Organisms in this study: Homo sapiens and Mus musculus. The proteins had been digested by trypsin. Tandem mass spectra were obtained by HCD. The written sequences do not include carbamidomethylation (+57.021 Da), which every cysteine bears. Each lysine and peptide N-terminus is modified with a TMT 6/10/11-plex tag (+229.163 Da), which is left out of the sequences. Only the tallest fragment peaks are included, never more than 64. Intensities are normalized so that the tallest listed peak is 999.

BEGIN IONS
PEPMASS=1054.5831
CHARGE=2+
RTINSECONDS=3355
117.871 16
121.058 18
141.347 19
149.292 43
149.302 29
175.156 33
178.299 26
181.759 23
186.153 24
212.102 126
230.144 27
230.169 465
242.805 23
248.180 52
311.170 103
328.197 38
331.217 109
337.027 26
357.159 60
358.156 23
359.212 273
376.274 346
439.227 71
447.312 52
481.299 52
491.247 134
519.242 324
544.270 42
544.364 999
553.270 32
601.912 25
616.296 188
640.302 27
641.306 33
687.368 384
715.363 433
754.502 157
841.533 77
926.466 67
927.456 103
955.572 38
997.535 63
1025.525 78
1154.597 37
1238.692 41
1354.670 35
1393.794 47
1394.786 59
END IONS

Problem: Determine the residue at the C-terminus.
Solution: K (lysine).

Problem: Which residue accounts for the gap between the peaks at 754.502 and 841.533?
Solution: A difference of 87.031 is observed; it matches serine (S), residue mass 87.032.

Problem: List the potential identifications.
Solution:
1. ECPVPNVQNSPIPAK [99%]

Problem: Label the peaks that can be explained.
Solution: 544.364 y3+, 230.169 tag ion, 715.363 b4+, 687.368 a4+, 376.274 y1+, 519.242 b2+, 359.212 b1+, 616.296 b3+, 754.502 y5+, 491.247 a2+, 212.102 int PN, 331.217 a1+, 311.170 int VPN, 1025.525 b7+, 841.533 y6+, 439.227 int PNVQ, 926.466 b6+, 997.535 a7+, 357.159 int CPV, 1394.786 y11+ isotope, 447.312 y2+, 1393.794 y11+, 955.572 y7+, 1354.670 b10+, 553.270 int PNVQN, 640.302 int PNVQNS